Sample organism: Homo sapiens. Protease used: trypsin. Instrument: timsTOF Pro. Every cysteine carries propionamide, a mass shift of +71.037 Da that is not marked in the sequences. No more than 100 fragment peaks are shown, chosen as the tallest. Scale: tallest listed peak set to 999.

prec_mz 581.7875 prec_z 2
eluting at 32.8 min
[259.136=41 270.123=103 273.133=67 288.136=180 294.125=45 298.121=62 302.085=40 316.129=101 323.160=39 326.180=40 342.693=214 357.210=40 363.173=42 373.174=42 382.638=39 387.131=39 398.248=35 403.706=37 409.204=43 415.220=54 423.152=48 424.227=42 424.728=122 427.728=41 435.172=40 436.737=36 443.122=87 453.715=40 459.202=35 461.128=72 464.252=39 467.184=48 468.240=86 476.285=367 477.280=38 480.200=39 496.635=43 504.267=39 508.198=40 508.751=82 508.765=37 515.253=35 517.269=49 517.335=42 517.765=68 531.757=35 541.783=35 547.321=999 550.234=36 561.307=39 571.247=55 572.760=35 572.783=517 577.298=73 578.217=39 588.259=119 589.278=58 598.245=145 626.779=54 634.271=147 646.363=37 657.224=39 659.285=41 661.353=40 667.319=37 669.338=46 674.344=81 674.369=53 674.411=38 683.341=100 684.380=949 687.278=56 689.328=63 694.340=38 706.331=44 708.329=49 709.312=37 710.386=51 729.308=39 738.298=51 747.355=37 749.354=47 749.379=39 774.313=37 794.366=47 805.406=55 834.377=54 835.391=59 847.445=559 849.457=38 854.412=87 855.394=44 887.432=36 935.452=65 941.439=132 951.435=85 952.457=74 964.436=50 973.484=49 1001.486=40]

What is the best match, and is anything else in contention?
EWYHASLTR, 0.99

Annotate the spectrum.
476.285 y4, 547.321 y5, 684.380 y6, 342.693 y6(2+), 847.445 y7, 424.227 y7(2+), 517.269 y8(2+), 316.129 b2, 687.278 b5, 774.313 b6, 259.136 y2-NH3, 415.220 y7-H2O(2+), 508.751 y8-NH3(2+), 298.121 b2-H2O, 598.245 b4-H2O, 288.136 a2, 572.783 parent-H2O(2+), 459.202 internal-YHAS

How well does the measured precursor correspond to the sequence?
We calculate m/z 581.7856, so the error is +3.2 ppm.

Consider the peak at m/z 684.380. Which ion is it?
The signal at m/z 684.380 corresponds to y6, namely the last 6 residues (HASLTR), charge 1+.